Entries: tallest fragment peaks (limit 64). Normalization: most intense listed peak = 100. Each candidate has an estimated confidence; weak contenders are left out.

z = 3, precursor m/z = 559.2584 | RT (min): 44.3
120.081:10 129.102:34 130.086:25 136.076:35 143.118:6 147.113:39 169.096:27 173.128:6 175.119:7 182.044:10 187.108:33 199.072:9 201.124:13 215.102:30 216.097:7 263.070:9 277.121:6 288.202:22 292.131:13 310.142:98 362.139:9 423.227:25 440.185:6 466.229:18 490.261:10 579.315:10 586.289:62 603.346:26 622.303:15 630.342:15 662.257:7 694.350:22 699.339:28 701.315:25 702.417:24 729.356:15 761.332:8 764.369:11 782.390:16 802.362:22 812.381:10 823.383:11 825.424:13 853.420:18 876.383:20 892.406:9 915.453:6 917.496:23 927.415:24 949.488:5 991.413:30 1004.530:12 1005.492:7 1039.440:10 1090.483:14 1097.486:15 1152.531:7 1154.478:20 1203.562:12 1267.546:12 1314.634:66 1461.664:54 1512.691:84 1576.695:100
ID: VDM[Oxidation]AGRDLTDYLM[Dioxidation]K (prob. 90%)
Mods: oxidation on M3 and dioxidation on M13
Bond coverage: 11 of 13
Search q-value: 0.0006
Neutral mass: 1674.753 Da
Residues whose order the peaks leave open: G5-D7
Peak assignments: [(1576.70, "y13+"), (310.14, "y2+"), (1512.69, "y13-CH4SO+"), (1314.63, "y11+"), (586.29, "y4+"), (1461.66, "y12+"), (147.11, "y1+"), (136.08, "imm Y"), (129.10, "y1-H2O+"), (187.11, "a2+"), (215.10, "b2+"), (423.23, "y3+"), (701.32, "y5+"), (130.09, "y1-NH3+"), (802.36, "y6+"), (622.30, "y10++"), (1090.48, "b10+"), (292.13, "y2-H2O+"), (263.07, "DM[Oxidation] internal"), (362.14, "b3+"), (761.33, "b7+"), (277.12, "LM[Dioxidation] internal"), (440.19, "YLM[Dioxidation] internal"), (915.45, "y7+")]

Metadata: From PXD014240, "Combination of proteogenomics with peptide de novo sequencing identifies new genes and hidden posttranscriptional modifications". The analysed material came from Sordaria macrospora. Sample details: strain: R19027 (wild type); genotype: wild type; genome: PRJNA391581; material: mycelium; time: 7 days; medium: BMM liquid medium; method: trypsin digestion, pH 8. The protease here was trypsin.